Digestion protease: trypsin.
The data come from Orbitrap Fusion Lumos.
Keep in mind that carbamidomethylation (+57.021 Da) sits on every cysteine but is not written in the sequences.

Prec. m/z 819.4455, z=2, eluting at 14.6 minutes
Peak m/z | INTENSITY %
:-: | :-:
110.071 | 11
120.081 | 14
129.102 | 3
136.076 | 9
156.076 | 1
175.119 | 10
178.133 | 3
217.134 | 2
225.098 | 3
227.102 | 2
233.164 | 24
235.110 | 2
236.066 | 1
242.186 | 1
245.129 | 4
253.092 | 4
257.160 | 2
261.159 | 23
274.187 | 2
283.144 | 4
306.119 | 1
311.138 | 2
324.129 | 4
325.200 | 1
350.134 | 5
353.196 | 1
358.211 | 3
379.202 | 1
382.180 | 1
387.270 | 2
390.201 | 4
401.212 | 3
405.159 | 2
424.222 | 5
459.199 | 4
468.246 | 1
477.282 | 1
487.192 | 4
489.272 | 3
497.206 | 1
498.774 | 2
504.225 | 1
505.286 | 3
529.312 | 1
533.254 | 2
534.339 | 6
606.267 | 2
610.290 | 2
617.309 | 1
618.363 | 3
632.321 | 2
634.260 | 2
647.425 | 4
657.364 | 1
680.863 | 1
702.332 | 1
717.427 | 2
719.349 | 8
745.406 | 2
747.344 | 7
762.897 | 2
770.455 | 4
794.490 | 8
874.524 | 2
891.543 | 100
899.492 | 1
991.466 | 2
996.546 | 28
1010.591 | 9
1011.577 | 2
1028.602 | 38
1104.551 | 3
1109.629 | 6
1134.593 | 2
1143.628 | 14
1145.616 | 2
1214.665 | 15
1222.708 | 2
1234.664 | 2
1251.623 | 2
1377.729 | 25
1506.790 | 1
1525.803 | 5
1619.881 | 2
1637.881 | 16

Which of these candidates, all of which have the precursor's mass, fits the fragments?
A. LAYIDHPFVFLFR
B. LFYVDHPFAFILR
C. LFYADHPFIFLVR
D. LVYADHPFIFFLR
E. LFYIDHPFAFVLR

C fits best. Ion matches (b and y): 2 for A, 6 for B, 19 for C, 2 for D and 10 for E.

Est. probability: 99%
Interpreted peaks: {"175.119": "y1", "274.187": "y2", "387.270": "y3", "534.339": "y4", "647.425": "y5", "794.490": "y6", "891.543": "y7", "1028.602": "y8", "1143.628": "y9", "1214.665": "y10", "1377.729": "y11", "762.897": "y12²⁺", "261.159": "b2", "424.222": "b3", "610.290": "b5", "747.344": "b6", "991.466": "b8", "1104.551": "b9", "1251.623": "b10", "257.160": "y2-NH3", "874.524": "y7-NH3", "1011.577": "y8-NH3", "1506.790": "y12-H2O", "617.309": "b10-H2O²⁺", "233.164": "a2", "719.349": "a6", "1637.881": "precursor", "217.134": "PF-CO internal", "225.098": "DH-CO internal", "245.129": "PF internal", "253.092": "DH internal", "283.144": "FY-CO internal", "311.138": "FY internal", "324.129": "ADH internal", "350.134": "YAD internal", "358.211": "PFI internal", "487.192": "YADH internal", "618.363": "PFIFL internal", "110.071": "imm. H", "120.081": "imm. F", "136.076": "imm. Y"}